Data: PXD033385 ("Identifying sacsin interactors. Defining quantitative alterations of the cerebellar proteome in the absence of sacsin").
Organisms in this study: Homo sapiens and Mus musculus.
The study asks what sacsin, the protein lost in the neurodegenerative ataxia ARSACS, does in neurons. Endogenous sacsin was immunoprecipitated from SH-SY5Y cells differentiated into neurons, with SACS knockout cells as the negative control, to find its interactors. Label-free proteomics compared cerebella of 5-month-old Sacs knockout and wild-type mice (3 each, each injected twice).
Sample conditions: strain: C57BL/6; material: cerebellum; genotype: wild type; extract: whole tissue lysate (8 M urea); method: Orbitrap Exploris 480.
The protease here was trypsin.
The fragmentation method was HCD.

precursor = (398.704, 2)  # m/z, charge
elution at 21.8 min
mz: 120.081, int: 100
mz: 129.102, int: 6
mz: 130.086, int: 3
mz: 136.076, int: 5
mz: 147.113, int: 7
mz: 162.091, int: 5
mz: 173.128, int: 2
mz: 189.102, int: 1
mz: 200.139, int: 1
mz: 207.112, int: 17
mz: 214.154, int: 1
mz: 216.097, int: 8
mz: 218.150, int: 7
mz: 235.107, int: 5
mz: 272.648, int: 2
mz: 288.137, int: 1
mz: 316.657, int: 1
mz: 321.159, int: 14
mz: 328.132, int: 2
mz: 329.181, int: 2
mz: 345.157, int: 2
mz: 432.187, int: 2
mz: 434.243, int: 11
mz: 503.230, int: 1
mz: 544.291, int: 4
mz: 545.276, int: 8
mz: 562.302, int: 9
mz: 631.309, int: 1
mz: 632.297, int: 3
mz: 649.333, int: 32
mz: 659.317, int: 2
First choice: FSQICAK
Match confidence: 99%
Molecular formula: C35H57N9O10S
Backbone bonds with an ion: 6 of 6
Organism: Mus musculus
Measured neutral mass: 795.393 Da
Residues the ladder does not order: none
Identified fragments: 120.081 immonium F | 649.333 y6 | 207.112 a2 | 321.159 y3 | 434.243 y4 | 562.302 y5 | 545.276 y5-NH3 | 216.097 int SQ | 147.113 y1 | 218.150 y2 | 129.102 y1-H2O | 235.107 b2 | 130.086 y1-NH3 | 432.187 int SQIC | 345.157 b3-H2O | 329.181 int SQI | 200.139 y2-H2O | 288.137 int ICA | 316.657 y6-NH3(2+)